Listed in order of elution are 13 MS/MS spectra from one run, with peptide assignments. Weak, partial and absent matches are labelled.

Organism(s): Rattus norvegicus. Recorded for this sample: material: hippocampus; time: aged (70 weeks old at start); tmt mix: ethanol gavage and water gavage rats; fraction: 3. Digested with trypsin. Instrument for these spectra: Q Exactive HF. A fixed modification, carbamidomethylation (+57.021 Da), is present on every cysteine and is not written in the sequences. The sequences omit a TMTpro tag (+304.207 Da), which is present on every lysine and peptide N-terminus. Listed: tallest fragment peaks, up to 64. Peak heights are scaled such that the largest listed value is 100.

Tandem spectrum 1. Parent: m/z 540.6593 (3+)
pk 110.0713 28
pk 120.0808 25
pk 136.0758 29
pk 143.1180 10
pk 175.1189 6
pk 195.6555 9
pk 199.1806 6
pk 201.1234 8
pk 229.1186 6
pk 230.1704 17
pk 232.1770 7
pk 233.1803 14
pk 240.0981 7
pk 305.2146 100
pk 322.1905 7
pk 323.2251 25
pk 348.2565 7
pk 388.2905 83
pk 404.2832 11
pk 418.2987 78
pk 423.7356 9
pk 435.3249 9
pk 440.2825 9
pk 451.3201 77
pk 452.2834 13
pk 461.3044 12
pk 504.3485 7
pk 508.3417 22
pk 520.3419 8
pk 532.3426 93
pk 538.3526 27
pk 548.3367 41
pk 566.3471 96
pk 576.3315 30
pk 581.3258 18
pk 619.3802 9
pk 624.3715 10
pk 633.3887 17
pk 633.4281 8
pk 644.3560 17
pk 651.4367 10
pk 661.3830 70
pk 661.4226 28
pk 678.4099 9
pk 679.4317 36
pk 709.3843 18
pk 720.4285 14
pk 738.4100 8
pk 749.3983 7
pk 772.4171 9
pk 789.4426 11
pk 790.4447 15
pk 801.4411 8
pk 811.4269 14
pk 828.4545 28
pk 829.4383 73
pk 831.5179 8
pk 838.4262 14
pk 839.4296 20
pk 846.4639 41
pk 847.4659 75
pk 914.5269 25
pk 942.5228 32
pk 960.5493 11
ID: no confident match

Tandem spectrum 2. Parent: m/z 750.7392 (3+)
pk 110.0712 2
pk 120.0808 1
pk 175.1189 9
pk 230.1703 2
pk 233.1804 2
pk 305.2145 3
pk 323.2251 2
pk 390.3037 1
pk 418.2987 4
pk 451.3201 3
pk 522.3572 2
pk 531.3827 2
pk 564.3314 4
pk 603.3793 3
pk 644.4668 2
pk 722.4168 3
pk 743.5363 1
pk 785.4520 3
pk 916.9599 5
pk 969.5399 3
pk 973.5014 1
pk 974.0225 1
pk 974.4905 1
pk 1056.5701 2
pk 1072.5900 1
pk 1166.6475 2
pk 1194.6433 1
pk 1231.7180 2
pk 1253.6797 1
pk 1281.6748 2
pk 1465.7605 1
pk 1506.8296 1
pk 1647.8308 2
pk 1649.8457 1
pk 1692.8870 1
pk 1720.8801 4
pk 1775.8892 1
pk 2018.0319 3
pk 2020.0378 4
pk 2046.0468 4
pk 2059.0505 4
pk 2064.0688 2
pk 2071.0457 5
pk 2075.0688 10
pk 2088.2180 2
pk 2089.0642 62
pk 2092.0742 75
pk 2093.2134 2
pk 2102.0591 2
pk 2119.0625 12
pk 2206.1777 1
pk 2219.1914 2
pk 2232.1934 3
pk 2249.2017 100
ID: unassigned

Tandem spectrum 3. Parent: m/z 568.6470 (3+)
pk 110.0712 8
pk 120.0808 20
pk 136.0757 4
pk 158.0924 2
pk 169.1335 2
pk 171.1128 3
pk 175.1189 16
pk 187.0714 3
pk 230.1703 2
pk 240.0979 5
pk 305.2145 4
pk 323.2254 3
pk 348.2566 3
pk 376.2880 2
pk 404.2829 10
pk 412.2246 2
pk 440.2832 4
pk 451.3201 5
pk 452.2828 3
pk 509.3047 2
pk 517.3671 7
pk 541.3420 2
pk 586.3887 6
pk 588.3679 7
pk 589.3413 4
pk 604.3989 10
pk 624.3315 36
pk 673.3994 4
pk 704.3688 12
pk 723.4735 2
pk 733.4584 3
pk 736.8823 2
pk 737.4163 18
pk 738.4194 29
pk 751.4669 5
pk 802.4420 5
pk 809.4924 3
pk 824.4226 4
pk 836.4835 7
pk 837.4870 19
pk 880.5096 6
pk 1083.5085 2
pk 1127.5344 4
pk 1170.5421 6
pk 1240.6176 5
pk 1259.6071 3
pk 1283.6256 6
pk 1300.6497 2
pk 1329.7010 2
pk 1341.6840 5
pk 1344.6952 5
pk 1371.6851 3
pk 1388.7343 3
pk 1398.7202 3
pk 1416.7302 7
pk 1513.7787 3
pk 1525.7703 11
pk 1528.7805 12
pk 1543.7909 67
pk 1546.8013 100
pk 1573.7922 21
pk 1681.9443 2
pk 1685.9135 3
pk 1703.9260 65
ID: VISFEEQVASIR plus a sodium ion in place of a proton (+21.982 Da), site not determined
Certainty: 0.90
Explained peaks: 120.08 [Imm-F], 158.09 [y1-NH3], 175.12 [y1], 305.21 [whole tag], 376.29 [a1], 404.28 [b1], 517.37 [b2], 586.39 [b3-H2O], 604.40 [b3], 673.40 [y6], 723.47 [a4], 733.46 [b4-H2O], 751.47 [b4], 824.42 [y7], 880.51 [b5], 1083.51 [y9-NH3], 1170.54 [y10-NH3], 1283.63 [y11-NH3], 1300.65 [y11], 1329.70 [b9], 1388.73 [a10], 1398.72 [b10-H2O], 1416.73 [b10], 1703.93 [prec]

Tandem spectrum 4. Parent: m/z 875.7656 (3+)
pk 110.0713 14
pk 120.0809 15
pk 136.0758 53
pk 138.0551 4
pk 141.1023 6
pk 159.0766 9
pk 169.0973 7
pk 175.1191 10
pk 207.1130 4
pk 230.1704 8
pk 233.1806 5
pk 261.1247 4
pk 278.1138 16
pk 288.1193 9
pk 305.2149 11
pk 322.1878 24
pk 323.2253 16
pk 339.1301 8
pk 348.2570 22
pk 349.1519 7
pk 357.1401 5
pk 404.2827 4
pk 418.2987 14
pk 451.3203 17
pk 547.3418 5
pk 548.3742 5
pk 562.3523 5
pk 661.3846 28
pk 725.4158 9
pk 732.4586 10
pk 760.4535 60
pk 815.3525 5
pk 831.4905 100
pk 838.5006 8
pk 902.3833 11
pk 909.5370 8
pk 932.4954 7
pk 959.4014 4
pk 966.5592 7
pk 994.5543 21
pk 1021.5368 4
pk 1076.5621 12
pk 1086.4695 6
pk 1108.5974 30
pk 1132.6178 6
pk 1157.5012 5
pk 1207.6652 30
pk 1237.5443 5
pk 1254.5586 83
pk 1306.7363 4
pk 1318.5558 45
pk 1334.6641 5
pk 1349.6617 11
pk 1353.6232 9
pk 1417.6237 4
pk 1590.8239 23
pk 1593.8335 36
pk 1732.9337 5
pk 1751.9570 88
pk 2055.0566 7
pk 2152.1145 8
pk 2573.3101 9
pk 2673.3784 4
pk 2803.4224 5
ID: LEGGVAYNVVPATM[+15.9949]SACFDFR with an M+1 precursor
Certainty: 0.95
Mods: oxidation on M14 | Bond coverage: 13 of 20 | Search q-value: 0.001
Explained peaks: 120.08 [Imm-F], 136.08 [Imm-Y], 141.10 [internal PA-CO], 159.08 [internal SA], 169.10 [internal PA], 175.12 [y1], 278.11 [internal YN], 305.21 [whole tag], 322.19 [y2], 349.15 [internal AYN], 418.30 [b1], 547.34 [b2], 661.38 [b4], 732.46 [a5], 760.45 [b5], 815.35 [y6], 831.49 [b6], 902.38 [y7], 966.56 [a7], 994.55 [b7], 1086.47 [y9-CH4SO], 1108.60 [b8], 1157.50 [y10-CH4SO], 1207.67 [b9], 1254.56 [y11-CH4SO], 1306.74 [b10], 1318.56 [y11], 1353.62 [y12-CH4SO], 1417.62 [y12]

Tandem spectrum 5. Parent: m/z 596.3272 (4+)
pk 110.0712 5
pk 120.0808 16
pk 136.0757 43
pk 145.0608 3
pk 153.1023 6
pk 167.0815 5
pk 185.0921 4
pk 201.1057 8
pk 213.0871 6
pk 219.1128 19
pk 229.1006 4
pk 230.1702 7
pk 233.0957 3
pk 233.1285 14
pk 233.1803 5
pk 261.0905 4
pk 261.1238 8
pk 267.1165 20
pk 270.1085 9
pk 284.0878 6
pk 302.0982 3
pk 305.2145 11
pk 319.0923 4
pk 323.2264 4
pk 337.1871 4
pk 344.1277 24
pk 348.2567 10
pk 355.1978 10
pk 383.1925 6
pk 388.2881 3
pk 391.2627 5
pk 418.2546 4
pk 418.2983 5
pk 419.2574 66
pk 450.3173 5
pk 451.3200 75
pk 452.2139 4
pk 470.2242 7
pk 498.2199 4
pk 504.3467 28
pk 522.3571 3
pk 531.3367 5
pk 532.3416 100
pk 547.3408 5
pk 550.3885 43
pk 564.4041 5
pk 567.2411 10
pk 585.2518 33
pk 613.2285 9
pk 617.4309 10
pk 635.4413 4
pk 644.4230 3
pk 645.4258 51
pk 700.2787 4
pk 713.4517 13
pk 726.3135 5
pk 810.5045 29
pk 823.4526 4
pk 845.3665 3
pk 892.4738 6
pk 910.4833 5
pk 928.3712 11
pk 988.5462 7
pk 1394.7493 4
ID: NLIPMDPN[+0.9840]GLSDPYVK
Certainty: 0.90
Mods: deamidation on N8 | Bond coverage: 8 of 15
Explained peaks: 136.08 [Imm-Y], 185.09 [internal DP-CO], 201.11 [internal PM-CO], 213.09 [internal DP], 229.10 [internal PM], 233.13 [internal PY-CO], 261.12 [internal PY], 270.11 [internal PN[+0.9840]G], 305.21 [whole tag], 344.13 [internal PMD], 383.19 [internal PN[+0.9840]GL], 391.26 [a1], 419.26 [b1], 451.32 [y1], 470.22 [internal PN[+0.9840]GLS], 504.35 [a2], 532.34 [b2], 550.39 [y2], 585.25 [internal PN[+0.9840]GLSD], 613.23 [internal PMDPN[+0.9840]G], 617.43 [a3], 645.43 [b3], 713.45 [y3], 810.50 [y4], 988.55 [b6], 1394.75 [y10]

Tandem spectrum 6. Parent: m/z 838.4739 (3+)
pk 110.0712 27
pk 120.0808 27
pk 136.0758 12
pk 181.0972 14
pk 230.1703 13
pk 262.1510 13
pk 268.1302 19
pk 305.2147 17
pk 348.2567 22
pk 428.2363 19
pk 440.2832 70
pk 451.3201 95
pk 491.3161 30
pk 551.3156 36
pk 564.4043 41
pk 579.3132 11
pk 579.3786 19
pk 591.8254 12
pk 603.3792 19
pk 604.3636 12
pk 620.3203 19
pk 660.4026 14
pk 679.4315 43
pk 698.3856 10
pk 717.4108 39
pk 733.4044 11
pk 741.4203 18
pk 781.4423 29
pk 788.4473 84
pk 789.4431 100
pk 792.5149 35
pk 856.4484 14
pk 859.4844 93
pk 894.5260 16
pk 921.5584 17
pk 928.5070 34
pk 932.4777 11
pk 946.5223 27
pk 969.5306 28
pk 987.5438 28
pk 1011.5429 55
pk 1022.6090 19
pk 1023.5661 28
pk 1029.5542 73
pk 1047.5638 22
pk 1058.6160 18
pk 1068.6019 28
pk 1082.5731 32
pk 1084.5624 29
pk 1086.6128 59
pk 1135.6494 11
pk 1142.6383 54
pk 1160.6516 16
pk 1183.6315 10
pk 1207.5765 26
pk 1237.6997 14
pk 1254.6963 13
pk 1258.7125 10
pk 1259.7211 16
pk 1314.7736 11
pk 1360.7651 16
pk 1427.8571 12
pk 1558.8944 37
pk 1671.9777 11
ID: SVPEAASTLVTMTELDIK
Certainty: 0.99
Mods: only the fixed ones | Bond coverage: 15 of 17 | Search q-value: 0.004 | Cleavage: one end was not made by the enzyme
Explained peaks: 305.21 [whole tag], 451.32 [y1], 491.32 [b2], 564.40 [y2], 679.43 [y3], 717.41 [b4], 788.45 [b5], 792.51 [y4], 859.48 [b6], 921.56 [y5], 928.51 [b7-H2O], 946.52 [b7], 1022.61 [y6], 1029.55 [b8-H2O], 1047.56 [b8], 1142.64 [b9-H2O], 1160.65 [b9], 1254.70 [y8], 1259.72 [b10], 1360.77 [b11]

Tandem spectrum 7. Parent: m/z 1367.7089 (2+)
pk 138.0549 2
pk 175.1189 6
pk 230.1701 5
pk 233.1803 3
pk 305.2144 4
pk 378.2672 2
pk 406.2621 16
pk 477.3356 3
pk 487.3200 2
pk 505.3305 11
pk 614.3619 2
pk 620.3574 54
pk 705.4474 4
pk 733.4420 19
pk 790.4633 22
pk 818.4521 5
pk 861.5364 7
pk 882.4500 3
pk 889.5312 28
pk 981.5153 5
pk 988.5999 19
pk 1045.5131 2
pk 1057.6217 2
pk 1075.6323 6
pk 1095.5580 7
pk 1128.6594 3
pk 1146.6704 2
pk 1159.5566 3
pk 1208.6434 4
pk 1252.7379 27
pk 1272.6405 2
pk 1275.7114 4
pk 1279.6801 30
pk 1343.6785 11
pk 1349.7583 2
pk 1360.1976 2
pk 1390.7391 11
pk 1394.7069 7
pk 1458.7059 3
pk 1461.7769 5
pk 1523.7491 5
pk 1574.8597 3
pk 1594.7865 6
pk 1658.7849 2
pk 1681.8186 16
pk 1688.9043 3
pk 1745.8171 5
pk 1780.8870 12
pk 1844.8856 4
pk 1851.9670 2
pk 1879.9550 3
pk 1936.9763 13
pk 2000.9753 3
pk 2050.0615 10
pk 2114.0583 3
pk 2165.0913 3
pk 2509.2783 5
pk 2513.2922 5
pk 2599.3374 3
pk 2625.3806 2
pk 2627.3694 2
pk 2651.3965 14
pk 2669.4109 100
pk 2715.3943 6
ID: TVDIGVVSAEDALNYGFSGVM[+15.9949]LR with an M+1 precursor
Certainty: 0.99
Mods: oxidation on M21 | Bond coverage: 16 of 22 | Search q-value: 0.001
Explained peaks: 175.12 [y1], 305.21 [whole tag], 378.27 [a1], 406.26 [b1], 477.34 [a2], 487.32 [b2-H2O], 505.33 [b2], 614.36 [y6-CH4SO], 620.36 [b3], 705.45 [a4], 733.44 [b4], 790.46 [b5], 818.45 [y8-CH4SO], 861.54 [a6], 882.45 [y8], 889.53 [b6], 981.52 [y9-CH4SO], 988.60 [b7], 1045.51 [y9], 1057.62 [b8-H2O], 1075.63 [b8], 1095.56 [y10-CH4SO], 1128.66 [b9-H2O], 1146.67 [b9], 1159.56 [y10], 1208.64 [y11-CH4SO], 1272.64 [y11], 1275.71 [b10], 1279.68 [y12-CH4SO], 1343.68 [y12], 1390.74 [b11], 1394.71 [y13-CH4SO], 1458.71 [y13], 1461.78 [b12], 1523.75 [y14-CH4SO], 1574.86 [b13], 1594.79 [y15-CH4SO], 1658.78 [y15], 1681.82 [y16-CH4SO], 1688.90 [b14], 1745.82 [y16], 1780.89 [y17-CH4SO], 1844.89 [y17], 1851.97 [b15], 1879.96 [y18-CH4SO], 1936.98 [y19-CH4SO], 2000.98 [y19], 2050.06 [y20-CH4SO], 2114.06 [y20], 2165.09 [y21-CH4SO]

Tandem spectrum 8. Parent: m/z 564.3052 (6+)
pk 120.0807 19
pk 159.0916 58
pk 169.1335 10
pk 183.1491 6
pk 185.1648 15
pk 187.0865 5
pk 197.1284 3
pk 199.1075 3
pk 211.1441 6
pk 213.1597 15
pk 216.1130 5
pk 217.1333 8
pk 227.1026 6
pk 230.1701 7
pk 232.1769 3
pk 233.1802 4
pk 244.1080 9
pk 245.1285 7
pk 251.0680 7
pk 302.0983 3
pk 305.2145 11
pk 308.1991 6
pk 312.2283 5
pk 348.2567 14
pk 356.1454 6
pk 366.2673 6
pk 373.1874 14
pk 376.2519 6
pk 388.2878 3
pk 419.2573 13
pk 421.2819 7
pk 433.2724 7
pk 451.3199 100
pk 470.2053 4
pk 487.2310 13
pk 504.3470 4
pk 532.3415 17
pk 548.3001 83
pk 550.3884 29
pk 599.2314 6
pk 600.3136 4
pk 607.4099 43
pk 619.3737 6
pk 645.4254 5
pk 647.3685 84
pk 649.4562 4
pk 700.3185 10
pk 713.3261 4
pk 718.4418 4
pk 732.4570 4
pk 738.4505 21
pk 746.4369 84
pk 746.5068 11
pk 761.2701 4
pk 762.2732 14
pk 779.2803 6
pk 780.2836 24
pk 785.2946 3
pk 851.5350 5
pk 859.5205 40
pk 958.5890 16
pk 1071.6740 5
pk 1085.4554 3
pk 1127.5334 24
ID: AGDVVLVIPFQNPEEQDEGWLMGVK with an M+2 precursor
Certainty: 0.98
Mods: only the fixed ones | Bond coverage: 13 of 24
Explained peaks: 120.08 [Imm-F], 159.09 [Imm-W], 183.15 [internal IP-CO], 185.16 [internal VL-CO], 199.11 [internal PE-CO], 211.14 [internal IP], 213.16 [internal VL], 216.11 [internal GW-CO], 217.13 [internal PF-CO], 227.10 [internal PE], 244.11 [internal GW], 245.13 [internal PF], 302.10 [internal DEG], 305.21 [whole tag], 312.23 [internal VVL], 348.26 [a1], 356.15 [internal PEE], 373.19 [internal PFQ], 376.25 [b1], 433.27 [b2], 451.32 [y1], 487.23 [internal PFQN], 548.30 [b3], 550.39 [y2], 599.23 [internal PEEQD], 607.41 [y3], 619.37 [a4], 647.37 [b4], 713.33 [internal PFQNPE], 718.44 [a5], 738.45 [y4], 746.44 [b5], 851.54 [y5], 859.52 [b6], 958.59 [b7], 1071.67 [b8]

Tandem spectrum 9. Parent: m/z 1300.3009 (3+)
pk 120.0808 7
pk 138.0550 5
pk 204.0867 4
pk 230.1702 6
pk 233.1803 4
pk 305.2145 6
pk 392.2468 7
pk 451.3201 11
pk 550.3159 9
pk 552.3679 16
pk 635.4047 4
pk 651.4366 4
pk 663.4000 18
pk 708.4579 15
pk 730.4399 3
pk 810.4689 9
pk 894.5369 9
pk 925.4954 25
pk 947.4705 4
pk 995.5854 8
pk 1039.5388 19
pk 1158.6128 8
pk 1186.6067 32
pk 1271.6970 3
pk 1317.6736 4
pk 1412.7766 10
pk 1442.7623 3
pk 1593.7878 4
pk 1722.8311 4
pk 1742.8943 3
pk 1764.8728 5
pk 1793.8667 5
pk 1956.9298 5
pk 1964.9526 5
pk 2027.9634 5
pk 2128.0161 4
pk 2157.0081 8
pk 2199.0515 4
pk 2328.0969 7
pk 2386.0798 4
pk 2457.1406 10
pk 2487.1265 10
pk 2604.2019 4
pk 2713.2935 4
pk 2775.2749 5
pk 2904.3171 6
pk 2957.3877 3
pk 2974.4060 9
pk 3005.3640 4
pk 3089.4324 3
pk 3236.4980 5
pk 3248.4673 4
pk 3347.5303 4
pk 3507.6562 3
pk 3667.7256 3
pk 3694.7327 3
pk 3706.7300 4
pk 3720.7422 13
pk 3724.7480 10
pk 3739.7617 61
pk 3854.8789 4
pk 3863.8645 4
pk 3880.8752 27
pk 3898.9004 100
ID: SGTIFDNFLITNDEAYAEEFGNETWGVTK + a sodium ion in place of a proton (+21.982 Da) (site open)
Certainty: 0.90
Explained peaks: 120.08 [Imm-F], 305.21 [whole tag], 392.25 [b1], 451.32 [y1], 550.32 [b3], 552.37 [y2], 635.40 [a4], 651.44 [y3], 663.40 [b4], 708.46 [y4], 810.47 [b5], 894.54 [y5], 925.50 [b6], 995.59 [y6], 1039.54 [b7], 1158.61 [a8], 1186.61 [b8], 1412.78 [b10], 1442.76 [y10], 1742.89 [b13], 1964.95 [b15], 2128.02 [b16], 2157.01 [y16], 2199.05 [b17], 2328.10 [b18], 2386.08 [y18], 2457.14 [b19], 2487.13 [y19], 2604.20 [b20], 2713.29 [y21], 2775.27 [b22], 2904.32 [b23], 2957.39 [y23-NH3], 2974.41 [y23], 3005.36 [b24], 3089.43 [y24], 3236.50 [y25], 3248.47 [b26], 3347.53 [b27], 3507.66 [y28], 3898.90 [prec]

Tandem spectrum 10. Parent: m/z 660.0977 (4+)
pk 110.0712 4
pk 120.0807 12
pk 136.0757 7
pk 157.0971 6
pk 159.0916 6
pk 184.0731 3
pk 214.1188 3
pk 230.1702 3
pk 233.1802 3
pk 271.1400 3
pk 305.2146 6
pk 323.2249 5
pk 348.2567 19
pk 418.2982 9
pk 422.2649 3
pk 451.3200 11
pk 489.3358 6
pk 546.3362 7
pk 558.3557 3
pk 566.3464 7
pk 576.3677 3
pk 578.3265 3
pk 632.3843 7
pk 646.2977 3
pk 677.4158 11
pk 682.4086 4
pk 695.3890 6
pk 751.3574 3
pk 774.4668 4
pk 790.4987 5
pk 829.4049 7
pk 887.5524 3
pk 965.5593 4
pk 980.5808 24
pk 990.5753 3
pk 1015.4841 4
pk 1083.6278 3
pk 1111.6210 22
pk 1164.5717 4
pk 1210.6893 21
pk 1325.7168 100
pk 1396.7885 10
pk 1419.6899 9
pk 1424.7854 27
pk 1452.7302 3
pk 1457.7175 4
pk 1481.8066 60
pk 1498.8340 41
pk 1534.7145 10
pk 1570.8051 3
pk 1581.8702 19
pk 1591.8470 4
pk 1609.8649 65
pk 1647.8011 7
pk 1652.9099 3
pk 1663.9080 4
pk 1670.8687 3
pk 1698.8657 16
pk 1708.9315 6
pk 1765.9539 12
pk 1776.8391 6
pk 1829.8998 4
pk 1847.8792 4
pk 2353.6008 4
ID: LASTLAELDGCLQMLEDK + a sodium ion in place of a proton (+21.982 Da) (site open)
Certainty: 0.90
Explained peaks: 305.21 [whole tag], 418.30 [b1], 451.32 [y1], 489.34 [b2], 558.36 [b3-H2O], 566.35 [y2], 576.37 [b3], 677.42 [b4], 695.39 [y3], 790.50 [b5], 990.58 [b7], 1457.72 [b11], 1534.71 [y10], 1570.81 [b12], 1647.80 [y11], 1670.87 [a13], 1698.87 [b13], 1776.84 [y12], 1829.90 [b14], 1847.88 [y13]

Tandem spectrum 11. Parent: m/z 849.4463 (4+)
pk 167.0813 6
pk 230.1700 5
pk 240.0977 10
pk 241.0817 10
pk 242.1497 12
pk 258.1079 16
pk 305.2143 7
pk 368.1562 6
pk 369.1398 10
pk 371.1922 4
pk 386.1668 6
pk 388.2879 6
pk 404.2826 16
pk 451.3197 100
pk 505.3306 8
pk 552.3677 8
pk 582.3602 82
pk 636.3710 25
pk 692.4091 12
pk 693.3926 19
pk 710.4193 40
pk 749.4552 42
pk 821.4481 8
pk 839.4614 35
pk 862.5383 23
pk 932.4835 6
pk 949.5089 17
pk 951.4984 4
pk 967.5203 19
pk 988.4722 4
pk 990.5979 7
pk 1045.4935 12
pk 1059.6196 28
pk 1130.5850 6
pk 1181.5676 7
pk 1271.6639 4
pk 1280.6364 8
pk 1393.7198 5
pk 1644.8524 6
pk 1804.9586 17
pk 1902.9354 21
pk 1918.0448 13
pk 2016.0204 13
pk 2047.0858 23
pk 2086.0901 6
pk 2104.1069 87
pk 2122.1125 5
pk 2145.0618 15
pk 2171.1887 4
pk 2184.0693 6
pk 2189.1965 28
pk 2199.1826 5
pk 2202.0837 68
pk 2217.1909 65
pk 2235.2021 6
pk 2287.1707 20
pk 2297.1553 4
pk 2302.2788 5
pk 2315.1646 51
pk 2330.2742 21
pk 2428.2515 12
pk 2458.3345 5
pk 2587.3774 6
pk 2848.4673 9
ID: VTMILQS[+79.9663]PSFREELEGLIQEQMK
Certainty: 0.90
Other possibilities: VTMILQSPS[+79.9663]FREELEGLIQEQMK - 0.05
These differ only in where the modification sits.
Mods: phosphorylation on S7 | Bond coverage: 17 of 22 | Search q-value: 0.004
Explained peaks for the first candidate: 240.10 [internal QE-H2O], 242.15 [internal LQ], 258.11 [internal QE], 305.21 [whole tag], 368.16 [internal QEQ-H2O], 371.19 [internal IQE], 386.17 [internal QEQ], 404.28 [b1], 451.32 [y1], 505.33 [b2], 582.36 [y2], 636.37 [b3], 692.41 [y3-H2O], 693.39 [y3-NH3], 710.42 [y3], 749.46 [b4], 821.45 [y4-H2O], 839.46 [y4], 862.54 [b5], 949.51 [y5-H2O], 967.52 [y5], 990.60 [b6], 1059.62 [b7-H3PO4], 1644.85 [b11], 1804.96 [b13-H3PO4], 1902.94 [b13], 1918.04 [b14-H3PO4], 2016.02 [b14], 2047.09 [b15-H3PO4], 2104.11 [b16-H3PO4], 2145.06 [b15], 2184.07 [b16-H2O], 2202.08 [b16], 2217.19 [b17-H3PO4], 2287.17 [a17], 2297.16 [b17-H2O], 2315.16 [b17], 2330.27 [b18-H3PO4], 2428.25 [b18], 2458.33 [b19-H3PO4], 2587.38 [b20-H3PO4]

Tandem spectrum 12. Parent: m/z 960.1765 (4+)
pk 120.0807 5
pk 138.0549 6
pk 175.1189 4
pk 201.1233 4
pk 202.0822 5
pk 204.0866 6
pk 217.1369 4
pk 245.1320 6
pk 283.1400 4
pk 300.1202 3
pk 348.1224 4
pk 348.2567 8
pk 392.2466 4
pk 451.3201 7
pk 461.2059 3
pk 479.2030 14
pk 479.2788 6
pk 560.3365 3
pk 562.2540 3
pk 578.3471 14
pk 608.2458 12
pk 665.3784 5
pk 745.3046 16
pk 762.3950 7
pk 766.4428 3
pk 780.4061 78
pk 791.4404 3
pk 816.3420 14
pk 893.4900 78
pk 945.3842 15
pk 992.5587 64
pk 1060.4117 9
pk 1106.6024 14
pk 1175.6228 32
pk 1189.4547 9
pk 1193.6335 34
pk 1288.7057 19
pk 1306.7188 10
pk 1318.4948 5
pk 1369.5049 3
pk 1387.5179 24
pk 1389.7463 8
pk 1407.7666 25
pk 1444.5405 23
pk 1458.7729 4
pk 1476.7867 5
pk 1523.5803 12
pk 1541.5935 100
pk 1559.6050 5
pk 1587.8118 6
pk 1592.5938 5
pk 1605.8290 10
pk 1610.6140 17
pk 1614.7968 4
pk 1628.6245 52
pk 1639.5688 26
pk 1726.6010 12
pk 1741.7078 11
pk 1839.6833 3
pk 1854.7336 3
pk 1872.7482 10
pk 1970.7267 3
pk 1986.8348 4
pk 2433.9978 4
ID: SSVSDLVNSLTSEMLMLSPGS[+79.9663]EEDEAHEGCSR
Certainty: 0.98
Mods: phosphorylation on S21 | Bond coverage: 24 of 31 | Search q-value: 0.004
Explained peaks: 175.12 [y1], 201.12 [internal SL], 202.08 [internal NS], 217.14 [internal ML-CO], 245.13 [internal ML], 348.12 [internal SEM], 392.25 [b1], 461.21 [internal SEML], 479.20 [y4], 479.28 [b2], 560.34 [b3-H2O], 578.35 [b3], 608.25 [y5], 665.38 [b4], 745.30 [y6], 762.40 [b5-H2O], 780.41 [b5], 816.34 [y7], 893.49 [b6], 945.38 [y8], 992.56 [b7], 1060.41 [y9], 1106.60 [b8], 1175.62 [b9-H2O], 1189.45 [y10], 1193.63 [b9], 1288.71 [b10-H2O], 1306.72 [b10], 1318.49 [y11], 1387.52 [y12-H3PO4], 1389.75 [b11-H2O], 1407.77 [b11], 1444.54 [y13-H3PO4], 1476.79 [b12-H2O], 1541.59 [y14-H3PO4], 1605.83 [b13-H2O], 1628.62 [y15-H3PO4], 1639.57 [y14], 1726.60 [y15], 1741.71 [y16-H3PO4], 1839.68 [y16], 1872.75 [y17-H3PO4], 1970.73 [y17], 2434.00 [y22-H3PO4]

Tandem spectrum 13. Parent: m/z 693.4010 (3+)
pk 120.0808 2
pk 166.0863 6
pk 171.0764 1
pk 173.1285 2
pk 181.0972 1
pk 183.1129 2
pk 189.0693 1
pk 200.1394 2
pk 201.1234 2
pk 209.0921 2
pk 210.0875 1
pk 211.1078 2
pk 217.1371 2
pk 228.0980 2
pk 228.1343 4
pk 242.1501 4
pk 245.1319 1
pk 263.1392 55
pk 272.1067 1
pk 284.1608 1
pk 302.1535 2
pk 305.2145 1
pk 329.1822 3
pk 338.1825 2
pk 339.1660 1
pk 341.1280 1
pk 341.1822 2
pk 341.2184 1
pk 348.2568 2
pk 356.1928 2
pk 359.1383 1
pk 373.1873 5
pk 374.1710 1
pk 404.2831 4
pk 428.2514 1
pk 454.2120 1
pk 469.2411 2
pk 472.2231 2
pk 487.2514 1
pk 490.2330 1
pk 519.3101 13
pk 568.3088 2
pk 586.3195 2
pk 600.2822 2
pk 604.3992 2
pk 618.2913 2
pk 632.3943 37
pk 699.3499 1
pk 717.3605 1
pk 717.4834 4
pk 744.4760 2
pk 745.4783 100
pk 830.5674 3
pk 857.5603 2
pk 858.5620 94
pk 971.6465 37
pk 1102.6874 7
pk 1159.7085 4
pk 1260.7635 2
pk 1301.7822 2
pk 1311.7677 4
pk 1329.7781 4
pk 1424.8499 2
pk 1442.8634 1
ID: VDLLIIMGTSLQVQPF
Certainty: 0.99
Mods: only the fixed ones | Bond coverage: 11 of 15 | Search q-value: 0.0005 | Cleavage: one end was not made by the enzyme
Explained peaks: 120.08 [Imm-F], 166.09 [y1], 173.13 [internal SL-CO], 183.11 [internal SL-H2O], 189.07 [internal MG], 200.14 [internal QV-CO], 201.12 [internal SL], 217.14 [internal IM-CO], 228.13 [internal QV], 242.15 [internal LQ], 245.13 [internal IM], 263.14 [y2], 302.15 [internal IMG], 305.21 [whole tag], 329.18 [internal SLQ], 341.22 [internal LQV], 356.19 [internal QVQ], 373.19 [y3-H2O], 374.17 [y3-NH3], 404.28 [b1], 428.25 [internal SLQV], 519.31 [b2], 604.40 [a3], 632.39 [b3], 717.48 [a4], 745.48 [b4], 830.57 [a5], 858.56 [b5], 971.65 [b6], 1102.69 [b7], 1159.71 [b8], 1260.76 [b9], 1329.78 [b10-H2O], 1442.86 [b11-H2O]